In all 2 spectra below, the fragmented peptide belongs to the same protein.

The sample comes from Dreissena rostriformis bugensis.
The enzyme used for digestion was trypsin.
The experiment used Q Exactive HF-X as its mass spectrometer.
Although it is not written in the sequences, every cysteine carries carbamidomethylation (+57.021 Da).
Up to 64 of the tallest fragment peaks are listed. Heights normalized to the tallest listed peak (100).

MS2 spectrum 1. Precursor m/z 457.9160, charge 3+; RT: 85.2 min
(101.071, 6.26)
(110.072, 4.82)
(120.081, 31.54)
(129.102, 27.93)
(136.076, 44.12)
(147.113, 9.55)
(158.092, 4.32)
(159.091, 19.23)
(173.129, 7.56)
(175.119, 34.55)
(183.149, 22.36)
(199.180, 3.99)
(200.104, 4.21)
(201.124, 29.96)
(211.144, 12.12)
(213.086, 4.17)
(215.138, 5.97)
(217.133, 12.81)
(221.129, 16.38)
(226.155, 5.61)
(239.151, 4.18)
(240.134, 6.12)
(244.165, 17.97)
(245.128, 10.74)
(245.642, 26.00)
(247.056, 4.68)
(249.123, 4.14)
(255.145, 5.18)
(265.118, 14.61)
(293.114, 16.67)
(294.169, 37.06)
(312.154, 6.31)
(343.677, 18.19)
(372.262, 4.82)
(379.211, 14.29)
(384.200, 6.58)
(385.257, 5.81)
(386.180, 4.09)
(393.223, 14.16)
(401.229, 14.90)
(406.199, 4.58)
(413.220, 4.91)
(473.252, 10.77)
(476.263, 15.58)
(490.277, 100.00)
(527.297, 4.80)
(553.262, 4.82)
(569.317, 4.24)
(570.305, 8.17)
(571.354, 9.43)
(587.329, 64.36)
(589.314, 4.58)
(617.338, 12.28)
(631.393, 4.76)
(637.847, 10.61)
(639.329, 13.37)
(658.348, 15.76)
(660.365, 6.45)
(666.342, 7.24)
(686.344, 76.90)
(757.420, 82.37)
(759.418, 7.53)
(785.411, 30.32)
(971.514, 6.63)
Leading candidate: PFRPMGVPPFAR, 99%
Peak identities:
mz,ion
120.081,imm. F
158.092,y1-NH3
175.119,y1
217.133,a2
245.128,b2
245.642,y4^2
294.169,y5^2
343.677,b6^2
384.200,b3-NH3
393.223,y3
401.229,b3
413.220,internal PPFA
473.252,y4-NH3
490.277,y4
570.305,y5-NH3
587.329,y5
637.847,y11^2
658.348,a6
686.344,b6
757.420,a7
785.411,b7
971.514,y9

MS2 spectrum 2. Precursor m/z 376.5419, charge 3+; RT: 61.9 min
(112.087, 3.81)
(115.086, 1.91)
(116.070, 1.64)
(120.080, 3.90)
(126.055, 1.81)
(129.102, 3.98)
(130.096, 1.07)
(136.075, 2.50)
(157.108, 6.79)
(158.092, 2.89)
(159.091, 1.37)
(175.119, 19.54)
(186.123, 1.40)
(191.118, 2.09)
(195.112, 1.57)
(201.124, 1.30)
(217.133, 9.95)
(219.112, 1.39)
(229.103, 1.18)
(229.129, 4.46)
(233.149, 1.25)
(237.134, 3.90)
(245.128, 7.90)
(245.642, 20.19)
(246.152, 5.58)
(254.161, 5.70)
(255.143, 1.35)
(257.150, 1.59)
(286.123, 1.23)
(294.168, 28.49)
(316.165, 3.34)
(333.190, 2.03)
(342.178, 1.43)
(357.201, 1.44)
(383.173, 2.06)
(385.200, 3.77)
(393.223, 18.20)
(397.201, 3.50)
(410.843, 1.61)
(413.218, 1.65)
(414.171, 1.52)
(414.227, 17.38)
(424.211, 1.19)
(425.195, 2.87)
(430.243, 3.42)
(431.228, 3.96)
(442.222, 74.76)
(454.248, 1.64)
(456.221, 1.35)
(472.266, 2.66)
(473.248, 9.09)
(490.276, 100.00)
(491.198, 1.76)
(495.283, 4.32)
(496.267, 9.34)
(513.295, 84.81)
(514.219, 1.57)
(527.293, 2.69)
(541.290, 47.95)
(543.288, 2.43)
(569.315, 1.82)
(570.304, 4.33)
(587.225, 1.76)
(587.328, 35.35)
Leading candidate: RPMGVPPFAR, 99%
Peak identities:
mz,ion
112.087,imm. R-NH3
120.080,imm. F
157.108,y1-H2O
158.092,y1-NH3
175.119,y1
191.118,internal FA-CO
195.112,internal PP
217.133,internal PF-CO
219.112,internal FA
229.129,y2-NH3
237.134,b2-NH3
245.128,internal PF
245.642,y4^2
246.152,y2
254.161,b2
286.123,internal PMG
294.168,y5^2
316.165,internal PFA
342.178,internal PPF
385.200,b3
393.223,y3
413.218,internal PPFA
414.227,a4
424.211,b4-H2O
425.195,b4-NH3
442.222,b4
472.266,y4-H2O
473.248,y4-NH3
490.276,y4
513.295,a5
541.290,b5
570.304,y5-NH3
587.328,y5

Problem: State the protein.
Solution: Mammalian ependymin-related protein 1 (DPMN_088272, A0A9D4KTT8, Dreissena polymorpha).

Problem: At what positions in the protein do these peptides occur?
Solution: PFRPMGVPPFAR (100-111), RPMGVPPFAR (102-111).

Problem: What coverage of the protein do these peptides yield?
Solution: 12/150 residues (8%).